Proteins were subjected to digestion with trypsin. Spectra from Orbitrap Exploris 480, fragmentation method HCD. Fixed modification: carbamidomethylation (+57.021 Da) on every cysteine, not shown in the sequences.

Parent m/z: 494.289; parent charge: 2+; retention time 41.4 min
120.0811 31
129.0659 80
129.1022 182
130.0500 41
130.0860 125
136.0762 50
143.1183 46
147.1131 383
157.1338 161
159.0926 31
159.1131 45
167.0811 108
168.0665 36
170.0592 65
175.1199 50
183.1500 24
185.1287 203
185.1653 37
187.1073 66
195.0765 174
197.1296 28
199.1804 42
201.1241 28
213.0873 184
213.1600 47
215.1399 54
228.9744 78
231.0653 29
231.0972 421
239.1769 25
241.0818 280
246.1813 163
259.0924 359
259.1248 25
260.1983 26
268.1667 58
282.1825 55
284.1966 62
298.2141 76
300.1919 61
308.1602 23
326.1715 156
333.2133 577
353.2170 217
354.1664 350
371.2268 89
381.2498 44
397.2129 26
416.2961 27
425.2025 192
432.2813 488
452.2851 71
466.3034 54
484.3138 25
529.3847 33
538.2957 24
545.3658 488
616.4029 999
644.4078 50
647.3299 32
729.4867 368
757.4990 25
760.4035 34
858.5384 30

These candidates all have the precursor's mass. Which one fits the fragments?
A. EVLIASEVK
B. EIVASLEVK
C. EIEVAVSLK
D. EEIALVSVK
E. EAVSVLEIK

D, that is, EEIALVSVK.

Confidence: 99%
Peak annotations:
129.1022  y1-H2O+
130.0860  y1-NH3+
147.1131  y1+
157.1338  int. IA-CO
159.1131  int. VS-CO
185.1287  int. IA
185.1653  int. LV-CO
187.1073  int. VS
213.1600  int. LV
231.0972  a2+
241.0818  b2-H2O+
246.1813  y2+
259.0924  b2+
284.1966  int. ALV
298.2141  int. IAL
300.1919  y6-NH3++
333.2133  y3+
354.1664  b3-H2O+
371.2268  int. ALVS
425.2025  b4-H2O+
432.2813  y4+
545.3658  y5+
616.4029  y6+
729.4867  y7+